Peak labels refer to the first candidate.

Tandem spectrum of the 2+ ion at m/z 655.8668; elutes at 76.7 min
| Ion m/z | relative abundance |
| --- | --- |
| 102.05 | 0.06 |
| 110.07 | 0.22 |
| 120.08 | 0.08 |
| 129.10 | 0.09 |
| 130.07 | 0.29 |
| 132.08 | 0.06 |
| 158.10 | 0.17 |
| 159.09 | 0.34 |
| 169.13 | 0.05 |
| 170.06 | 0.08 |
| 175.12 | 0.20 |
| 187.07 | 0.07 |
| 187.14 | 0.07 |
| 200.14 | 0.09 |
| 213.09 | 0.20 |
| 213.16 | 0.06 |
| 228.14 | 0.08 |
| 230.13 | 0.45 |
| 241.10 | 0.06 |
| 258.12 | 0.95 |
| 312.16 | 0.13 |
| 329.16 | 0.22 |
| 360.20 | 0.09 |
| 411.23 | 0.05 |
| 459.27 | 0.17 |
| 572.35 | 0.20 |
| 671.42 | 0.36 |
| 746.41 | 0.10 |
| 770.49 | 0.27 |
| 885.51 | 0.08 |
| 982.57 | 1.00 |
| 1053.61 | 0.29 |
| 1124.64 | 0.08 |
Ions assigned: 982.57 [y10], 258.12 [b2], 230.13 [a2], 671.42 [y7], 159.09 [immonium W], 1053.61 [y11], 770.49 [y8], 329.16 [b3], 572.35 [y6], 213.09 [internal PD], 175.12 [y1], 459.27 [y5], 360.20 [y4], 885.51 [y9], 1124.64 [y12], 228.14 [internal VAG], 213.16 [internal VL]
Peptide call: WAAPDVVLVAGGR [secure]
Mods: none
Elemental formula: C60H95N17O16
Theoretical neutral mass: 1309.7143 Da
Share of listed intensity explained: 75%
Precursor neutral mass: 1309.719 Da
Residues whose order the peaks leave open: A10-G12

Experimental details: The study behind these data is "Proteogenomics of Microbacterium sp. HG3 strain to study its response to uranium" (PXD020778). Derived from Microbacterium sp. Recorded for this sample: strain: HG3. Peptides were produced with trypsin as the protease. Instrument of acquisition: Q Exactive HF.